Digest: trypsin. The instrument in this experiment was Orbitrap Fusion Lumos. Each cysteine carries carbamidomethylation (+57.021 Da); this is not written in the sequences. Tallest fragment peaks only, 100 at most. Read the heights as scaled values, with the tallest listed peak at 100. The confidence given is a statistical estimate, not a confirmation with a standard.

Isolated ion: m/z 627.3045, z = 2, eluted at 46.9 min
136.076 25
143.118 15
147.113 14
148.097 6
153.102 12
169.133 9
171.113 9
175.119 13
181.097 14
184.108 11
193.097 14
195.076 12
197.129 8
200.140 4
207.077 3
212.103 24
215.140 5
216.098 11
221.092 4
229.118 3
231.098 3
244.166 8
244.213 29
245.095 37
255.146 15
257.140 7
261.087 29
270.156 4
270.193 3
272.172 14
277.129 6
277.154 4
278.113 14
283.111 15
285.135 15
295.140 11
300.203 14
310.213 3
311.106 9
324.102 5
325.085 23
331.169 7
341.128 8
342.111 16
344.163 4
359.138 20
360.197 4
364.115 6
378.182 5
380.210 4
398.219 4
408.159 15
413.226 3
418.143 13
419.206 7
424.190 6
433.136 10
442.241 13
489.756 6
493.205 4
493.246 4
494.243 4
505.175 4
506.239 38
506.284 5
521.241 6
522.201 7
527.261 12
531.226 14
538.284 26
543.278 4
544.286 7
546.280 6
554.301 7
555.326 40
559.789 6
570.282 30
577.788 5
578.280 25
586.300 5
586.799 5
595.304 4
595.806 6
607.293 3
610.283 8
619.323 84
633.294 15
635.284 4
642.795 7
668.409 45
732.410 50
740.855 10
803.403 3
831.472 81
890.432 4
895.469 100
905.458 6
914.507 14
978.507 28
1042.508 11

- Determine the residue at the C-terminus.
  It is arginine (R).

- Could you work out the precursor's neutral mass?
  Taking the proton mass 1.00728 off the m/z and then multiplying by 2 gives 1252.594 Da.

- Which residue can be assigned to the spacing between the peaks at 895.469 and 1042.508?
  Here the gap is 147.039, a match for methionine (M) with oxidation with its residue mass of 147.035.

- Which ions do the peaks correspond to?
  175.119 y1; 272.172 y2; 419.206 y3; 506.239 y4; 619.323 y5; 732.410 y6; 895.469 y7; 1042.508 y8; 570.282 y9++; 212.103 b2; 359.138 b3; 522.201 b4; 635.284 b5; 255.146 y2-NH3; 442.241 y4-CH4SO; 555.326 y5-CH4SO; 668.409 y6-CH4SO; 831.472 y7-CH4SO; 978.507 y8-CH4SO; 538.284 y9-CH4SO++; 195.076 b2-NH3; 295.140 b3-CH4SO; 341.128 b3-H2O; 342.111 b3-NH3; 505.175 b4-NH3; 184.108 a2; 607.293 a5; 595.304 parent-CH4SO++; 408.159 PM(+15.99)Y internal; 424.190 M(+15.99)YI internal; 521.241 PM(+15.99)YI internal; 136.076 imm(Y); 595.806 parent-CH4SO++ M+1

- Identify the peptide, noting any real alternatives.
  NPM(+15.99)YIISM(+15.99)PR (prob. 99%)

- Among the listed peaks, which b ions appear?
  b2, b3, b4 and b5.

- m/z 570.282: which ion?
  That peak, m/z 570.282, is y9++: the last 9 residues (PMYIISMPR), charge 2+.